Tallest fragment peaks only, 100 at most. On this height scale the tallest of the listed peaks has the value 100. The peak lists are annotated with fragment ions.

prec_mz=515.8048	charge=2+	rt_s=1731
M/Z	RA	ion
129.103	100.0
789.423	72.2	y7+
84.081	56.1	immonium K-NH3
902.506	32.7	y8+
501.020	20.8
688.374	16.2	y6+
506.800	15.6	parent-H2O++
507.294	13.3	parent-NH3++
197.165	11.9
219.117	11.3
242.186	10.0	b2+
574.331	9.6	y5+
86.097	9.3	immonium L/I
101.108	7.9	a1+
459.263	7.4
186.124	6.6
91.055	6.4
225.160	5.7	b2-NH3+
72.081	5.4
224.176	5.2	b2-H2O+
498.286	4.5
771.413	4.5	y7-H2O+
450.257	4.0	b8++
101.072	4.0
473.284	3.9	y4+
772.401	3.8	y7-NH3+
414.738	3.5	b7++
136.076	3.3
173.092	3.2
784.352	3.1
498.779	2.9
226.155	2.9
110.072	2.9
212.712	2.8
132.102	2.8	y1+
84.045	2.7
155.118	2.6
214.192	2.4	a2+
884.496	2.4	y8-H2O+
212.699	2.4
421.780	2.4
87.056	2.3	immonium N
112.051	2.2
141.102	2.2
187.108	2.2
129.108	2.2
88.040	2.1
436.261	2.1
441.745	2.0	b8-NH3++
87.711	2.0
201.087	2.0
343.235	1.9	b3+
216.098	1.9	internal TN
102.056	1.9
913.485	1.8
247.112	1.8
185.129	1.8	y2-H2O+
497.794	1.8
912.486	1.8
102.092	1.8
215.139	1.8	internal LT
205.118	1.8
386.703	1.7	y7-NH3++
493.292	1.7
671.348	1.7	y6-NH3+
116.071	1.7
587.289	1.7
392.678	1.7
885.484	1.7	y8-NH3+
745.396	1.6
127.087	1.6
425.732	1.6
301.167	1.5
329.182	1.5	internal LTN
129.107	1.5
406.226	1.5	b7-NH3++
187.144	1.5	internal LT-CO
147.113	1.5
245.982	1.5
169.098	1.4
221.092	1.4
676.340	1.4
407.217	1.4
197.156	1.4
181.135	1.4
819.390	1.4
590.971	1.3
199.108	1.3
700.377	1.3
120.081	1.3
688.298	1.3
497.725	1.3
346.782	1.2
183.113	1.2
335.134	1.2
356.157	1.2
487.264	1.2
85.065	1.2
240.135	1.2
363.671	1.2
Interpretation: KLTNTNRAL
Chance of being right: 0.99
Mods: none
Elemental formula: C43H79N15O14
Monoisotopic mass: 1029.5931 Da
Precursor error: +1.9 ppm
Bonds covered: 7 of 8
Species: Homo sapiens
Order not shown by the fragments: N6-R7

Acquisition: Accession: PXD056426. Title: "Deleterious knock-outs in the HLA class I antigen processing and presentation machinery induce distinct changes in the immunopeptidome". Source organism: Homo sapiens. No enzymatic digestion preceded the measurement of these peptides. Instrument: Q Exactive HF; fragmentation: HCD.